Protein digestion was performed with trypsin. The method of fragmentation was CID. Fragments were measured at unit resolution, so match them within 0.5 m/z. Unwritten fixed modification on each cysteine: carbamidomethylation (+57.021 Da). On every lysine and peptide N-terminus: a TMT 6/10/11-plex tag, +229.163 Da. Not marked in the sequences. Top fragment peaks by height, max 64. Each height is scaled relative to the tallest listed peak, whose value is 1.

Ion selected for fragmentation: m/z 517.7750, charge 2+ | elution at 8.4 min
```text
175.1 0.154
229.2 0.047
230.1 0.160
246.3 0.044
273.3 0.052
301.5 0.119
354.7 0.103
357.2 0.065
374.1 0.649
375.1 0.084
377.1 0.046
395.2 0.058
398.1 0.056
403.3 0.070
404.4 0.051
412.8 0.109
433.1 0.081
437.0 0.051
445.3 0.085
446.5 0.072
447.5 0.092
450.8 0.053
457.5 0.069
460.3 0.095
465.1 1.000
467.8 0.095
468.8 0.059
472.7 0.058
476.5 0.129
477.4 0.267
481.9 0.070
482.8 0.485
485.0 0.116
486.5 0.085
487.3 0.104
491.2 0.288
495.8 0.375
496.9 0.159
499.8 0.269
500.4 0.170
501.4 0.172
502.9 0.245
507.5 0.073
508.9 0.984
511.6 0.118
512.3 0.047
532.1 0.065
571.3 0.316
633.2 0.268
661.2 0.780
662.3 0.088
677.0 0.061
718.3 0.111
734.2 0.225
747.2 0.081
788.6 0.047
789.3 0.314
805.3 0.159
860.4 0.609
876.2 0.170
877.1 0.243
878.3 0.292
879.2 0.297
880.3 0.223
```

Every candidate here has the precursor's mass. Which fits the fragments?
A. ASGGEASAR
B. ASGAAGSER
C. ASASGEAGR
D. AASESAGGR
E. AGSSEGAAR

Answer: E, AGSSEGAAR. Matched b and y ions: 8 for A, 5 for B, 4 for C, 5 for D and 13 for E.

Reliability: 99%
Peak labels:
y1 175.1
y4 374.1
y4 iso1 375.1
prec-H2O 2+ 508.9
b4 532.1
b5 661.2
b5 iso1 662.3
b6 718.3
y8 734.2
b7 789.3
b8 860.4